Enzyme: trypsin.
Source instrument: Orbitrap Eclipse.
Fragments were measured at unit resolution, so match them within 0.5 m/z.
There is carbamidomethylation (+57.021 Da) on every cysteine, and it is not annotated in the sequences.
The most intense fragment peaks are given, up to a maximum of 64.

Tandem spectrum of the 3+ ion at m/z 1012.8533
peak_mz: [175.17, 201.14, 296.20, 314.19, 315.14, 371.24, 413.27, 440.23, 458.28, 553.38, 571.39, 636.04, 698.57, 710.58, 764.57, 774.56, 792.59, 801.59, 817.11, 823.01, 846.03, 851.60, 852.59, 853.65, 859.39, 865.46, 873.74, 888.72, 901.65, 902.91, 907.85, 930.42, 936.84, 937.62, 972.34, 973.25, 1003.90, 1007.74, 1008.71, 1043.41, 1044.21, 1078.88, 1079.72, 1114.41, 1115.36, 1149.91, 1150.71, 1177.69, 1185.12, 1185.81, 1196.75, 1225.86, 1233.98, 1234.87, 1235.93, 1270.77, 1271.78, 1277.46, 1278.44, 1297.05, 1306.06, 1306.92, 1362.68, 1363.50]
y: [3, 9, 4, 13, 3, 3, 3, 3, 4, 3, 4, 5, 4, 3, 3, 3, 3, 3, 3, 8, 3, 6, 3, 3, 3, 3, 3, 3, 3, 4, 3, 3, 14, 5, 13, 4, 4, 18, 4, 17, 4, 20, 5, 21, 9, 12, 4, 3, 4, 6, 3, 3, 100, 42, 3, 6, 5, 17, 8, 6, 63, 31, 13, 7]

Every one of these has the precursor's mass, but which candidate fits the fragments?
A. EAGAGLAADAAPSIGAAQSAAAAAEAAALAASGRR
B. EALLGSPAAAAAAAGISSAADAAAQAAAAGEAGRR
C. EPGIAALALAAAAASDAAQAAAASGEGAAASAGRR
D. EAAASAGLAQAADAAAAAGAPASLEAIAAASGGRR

B, peptide EALLGSPAAAAAAAGISSAADAAAQAAAAGEAGRR.

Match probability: 0.99
Ion assignments: 175.17 -> y_1; 1270.77 -> y_14; 636.04 -> y_14++; 764.57 -> y_17++; 851.60 -> y_19++; 936.84 -> y_21++; 972.34 -> y_22++; 1007.74 -> y_23++; 1043.41 -> y_24++; 1078.88 -> y_25++; 1114.41 -> y_26++; 1149.91 -> y_27++; 1185.12 -> y_28++; 1233.98 -> y_29++; 1277.46 -> y_30++; 1306.06 -> y_31++; 1362.68 -> y_32++; 201.14 -> b_2; 314.19 -> b_3; 571.39 -> b_6; 1196.75 -> b_29++; 371.24 -> y_3-NH3; 296.20 -> b_3-H2O; 553.38 -> b_6-H2O; 1271.78 -> y_14 13C